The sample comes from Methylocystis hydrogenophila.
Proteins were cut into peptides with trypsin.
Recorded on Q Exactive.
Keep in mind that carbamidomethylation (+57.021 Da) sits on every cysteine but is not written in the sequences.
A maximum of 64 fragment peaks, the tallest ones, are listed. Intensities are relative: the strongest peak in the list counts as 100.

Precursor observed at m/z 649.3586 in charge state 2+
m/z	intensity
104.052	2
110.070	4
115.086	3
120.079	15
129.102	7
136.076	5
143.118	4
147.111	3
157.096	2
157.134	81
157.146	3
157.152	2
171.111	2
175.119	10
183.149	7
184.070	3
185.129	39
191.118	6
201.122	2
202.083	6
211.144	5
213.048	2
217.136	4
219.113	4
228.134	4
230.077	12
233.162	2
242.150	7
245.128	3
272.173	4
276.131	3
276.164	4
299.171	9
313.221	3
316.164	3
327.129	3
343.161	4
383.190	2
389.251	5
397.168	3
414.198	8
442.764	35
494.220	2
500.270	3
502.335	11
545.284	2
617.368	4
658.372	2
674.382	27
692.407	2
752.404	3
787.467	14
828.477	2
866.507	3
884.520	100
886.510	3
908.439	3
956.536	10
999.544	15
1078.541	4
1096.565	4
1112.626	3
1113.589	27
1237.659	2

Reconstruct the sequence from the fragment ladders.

The neutral mass calculated from the precursor m/z 649.3586 and charge 2+ is 1296.703 Da.

We read the y series from the C-terminus, starting from water plus a proton (19.018):
y1 175.119: +156.101 = R
y2 276.164: +101.045 = T
y3 389.251: +113.087 = L/I
y4 502.335: +113.084 = L/I
y5 617.368: +115.033 = D
y6 674.382: +57.014 = G
y7 787.467: +113.085 = L/I
y8 884.520: +97.053 = P
y9 999.544: +115.024 = D
y10 1113.589: +114.045 = N
MH+ minus the last y ion: 184.12 = possibly A + L/I

b series, N-terminal end first, starting from the mass of a proton (1.007):
b2 185.129: +184.122 = possibly A + L/I
b3 299.171: +114.042 = N
b4 414.198: +115.027 = D

These steps get as far as {184.122}NDPLGDLLTR, leaving the gaps open. Each L may be isoleucine.

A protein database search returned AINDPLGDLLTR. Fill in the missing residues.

AI accounts for the 184.122 gap (calc. 184.121).
Peptide mass: 1296.704 Da (calculated).

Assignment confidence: 0.99
Annotated peaks: 175.119 y1, 276.164 y2, 389.251 y3, 502.335 y4, 617.368 y5, 674.382 y6, 787.467 y7, 884.520 y8, 442.764 y8++, 999.544 y9, 1113.589 y10, 185.129 b2, 299.171 b3, 414.198 b4, 866.507 y8-H2O, 1096.565 y10-NH3, 397.168 b4-NH3, 494.220 b5-NH3, 157.134 a2, 143.118 int. LG-CO, 171.111 int. LG, 183.149 int. PL-CO, 202.083 int. ND-CO, 211.144 int. PL, 228.134 int. IN, 230.077 int. ND, 327.129 int. NDP, 343.161 int. IND, 383.190 int. DPLG